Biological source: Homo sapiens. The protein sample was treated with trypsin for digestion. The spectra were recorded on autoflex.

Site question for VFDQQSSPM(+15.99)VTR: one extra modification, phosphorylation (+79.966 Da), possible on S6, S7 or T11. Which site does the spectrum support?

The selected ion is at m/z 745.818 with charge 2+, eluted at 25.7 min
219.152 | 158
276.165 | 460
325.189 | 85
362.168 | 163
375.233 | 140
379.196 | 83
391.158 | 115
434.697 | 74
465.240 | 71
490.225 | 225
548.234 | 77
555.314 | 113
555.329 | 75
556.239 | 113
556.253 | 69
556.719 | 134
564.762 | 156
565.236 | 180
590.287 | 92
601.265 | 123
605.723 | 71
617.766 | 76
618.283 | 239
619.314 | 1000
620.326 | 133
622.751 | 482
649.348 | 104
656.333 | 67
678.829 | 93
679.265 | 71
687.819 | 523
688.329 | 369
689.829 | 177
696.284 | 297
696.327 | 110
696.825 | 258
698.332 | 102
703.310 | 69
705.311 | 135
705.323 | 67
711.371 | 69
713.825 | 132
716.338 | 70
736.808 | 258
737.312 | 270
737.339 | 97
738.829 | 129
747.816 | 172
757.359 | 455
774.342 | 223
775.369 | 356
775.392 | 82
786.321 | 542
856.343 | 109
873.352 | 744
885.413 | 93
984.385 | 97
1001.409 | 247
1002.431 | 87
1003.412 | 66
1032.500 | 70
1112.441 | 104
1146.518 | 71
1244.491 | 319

Assigned site S7: VFDQQSS(+79.97)PM(+15.99)VTR. Placement on S7 fits b_6 at 705.323 and y_6 at 786.321; placement on S6 does not. ion(s): y_2 at 276.165, y_3 at 375.233 and y_5 at 619.314 | fits: S7 | does not fit: T11.

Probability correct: 0.99
Assigned peaks: 219.152 -> a_2, 276.165 -> y_2, 362.168 -> b_3, 375.233 -> y_3, 391.158 -> internal FDQ, 490.225 -> b_4, 556.239 -> y_9-H2O++, 556.719 -> y_9-NH3++, 565.236 -> y_9++, 590.287 -> a_5, 601.265 -> b_5-NH3, 618.283 -> b_5, 619.314 -> y_5, 622.751 -> y_10++, 696.284 -> y_11++, 696.825 -> parent-H3PO4++, 705.323 -> b_6, 736.808 -> parent-H2O++, 737.312 -> parent-NH3++, 774.342 -> b_7-H3PO4, 775.369 -> y_7-H3PO4, 786.321 -> y_6, 873.352 -> y_7, 984.385 -> y_8-NH3, 1001.409 -> y_8, 1112.441 -> y_9-NH3, 1146.518 -> y_10-H3PO4, 1244.491 -> y_10